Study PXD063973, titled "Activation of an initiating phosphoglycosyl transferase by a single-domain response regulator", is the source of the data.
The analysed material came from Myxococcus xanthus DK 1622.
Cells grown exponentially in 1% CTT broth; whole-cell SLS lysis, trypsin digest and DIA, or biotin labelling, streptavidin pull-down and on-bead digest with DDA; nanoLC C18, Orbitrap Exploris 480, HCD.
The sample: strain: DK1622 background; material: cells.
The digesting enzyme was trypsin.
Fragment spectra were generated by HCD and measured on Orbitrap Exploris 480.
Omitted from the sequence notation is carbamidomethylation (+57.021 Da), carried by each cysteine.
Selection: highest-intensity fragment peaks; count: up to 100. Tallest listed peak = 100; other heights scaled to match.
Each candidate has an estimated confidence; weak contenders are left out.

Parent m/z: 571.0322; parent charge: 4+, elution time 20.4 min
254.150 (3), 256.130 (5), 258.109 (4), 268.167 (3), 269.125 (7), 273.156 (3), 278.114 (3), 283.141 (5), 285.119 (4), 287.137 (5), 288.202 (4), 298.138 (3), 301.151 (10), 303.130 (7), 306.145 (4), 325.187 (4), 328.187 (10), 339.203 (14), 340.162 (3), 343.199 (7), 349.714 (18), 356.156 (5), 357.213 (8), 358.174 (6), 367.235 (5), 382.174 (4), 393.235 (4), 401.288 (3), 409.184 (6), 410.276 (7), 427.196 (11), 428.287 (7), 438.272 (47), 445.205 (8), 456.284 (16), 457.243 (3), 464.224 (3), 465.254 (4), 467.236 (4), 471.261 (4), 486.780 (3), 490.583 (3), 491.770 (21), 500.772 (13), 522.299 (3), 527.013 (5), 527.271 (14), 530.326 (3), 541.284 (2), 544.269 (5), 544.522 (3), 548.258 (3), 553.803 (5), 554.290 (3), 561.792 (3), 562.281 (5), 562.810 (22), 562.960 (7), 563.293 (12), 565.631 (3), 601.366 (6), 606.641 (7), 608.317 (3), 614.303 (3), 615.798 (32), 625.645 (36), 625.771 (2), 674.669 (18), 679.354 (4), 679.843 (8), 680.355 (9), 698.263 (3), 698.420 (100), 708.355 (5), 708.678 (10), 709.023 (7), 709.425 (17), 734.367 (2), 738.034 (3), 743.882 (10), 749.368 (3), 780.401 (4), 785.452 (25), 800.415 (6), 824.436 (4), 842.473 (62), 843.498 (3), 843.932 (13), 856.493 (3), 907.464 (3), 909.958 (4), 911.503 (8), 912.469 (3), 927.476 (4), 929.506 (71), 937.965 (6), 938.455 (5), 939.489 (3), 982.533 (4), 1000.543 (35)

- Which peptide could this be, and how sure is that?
    ASTFGMSLQKPAEADREMVGR, very high

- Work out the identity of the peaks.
  467.236 y8^2
615.798 y11^2
679.843 y12^2
743.882 y13^2
800.415 y14^2
843.932 y15^2
562.960 y15^3
606.641 y16^3
937.965 y17^2
625.645 y17^3
674.669 y18^3
708.355 y19^3
563.293 y15^3 isotope